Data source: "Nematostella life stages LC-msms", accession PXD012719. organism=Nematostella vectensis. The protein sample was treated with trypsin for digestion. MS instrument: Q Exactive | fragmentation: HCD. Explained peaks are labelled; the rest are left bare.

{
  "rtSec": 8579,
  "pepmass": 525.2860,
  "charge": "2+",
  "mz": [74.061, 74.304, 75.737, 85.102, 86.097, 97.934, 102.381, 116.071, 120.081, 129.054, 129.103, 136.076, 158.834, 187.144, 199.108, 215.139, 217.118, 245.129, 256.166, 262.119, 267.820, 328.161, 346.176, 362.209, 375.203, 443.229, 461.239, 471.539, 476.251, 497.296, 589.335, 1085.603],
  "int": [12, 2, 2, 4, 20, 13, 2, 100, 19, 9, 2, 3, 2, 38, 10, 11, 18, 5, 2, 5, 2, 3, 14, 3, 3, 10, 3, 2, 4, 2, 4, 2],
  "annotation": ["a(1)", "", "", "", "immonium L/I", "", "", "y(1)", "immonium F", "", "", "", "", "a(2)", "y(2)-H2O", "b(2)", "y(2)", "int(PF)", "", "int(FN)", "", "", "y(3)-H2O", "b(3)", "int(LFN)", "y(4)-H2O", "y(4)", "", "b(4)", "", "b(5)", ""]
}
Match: TLFNIPFTP, 99%
PTMs: none | Formula: C52H76N10O13 | Theoretical neutral mass: 1048.5593 Da | Precursor error: -1.8 ppm | Bond coverage: 6 of 8 | Protein match: Vitellogenin (NEMVEDRAFT_v1g205229, A7S177) | Species: Nematostella vectensis | Termini: one end was not made by the enzyme | Residues the ladder does not order: T1-L2, P6-F7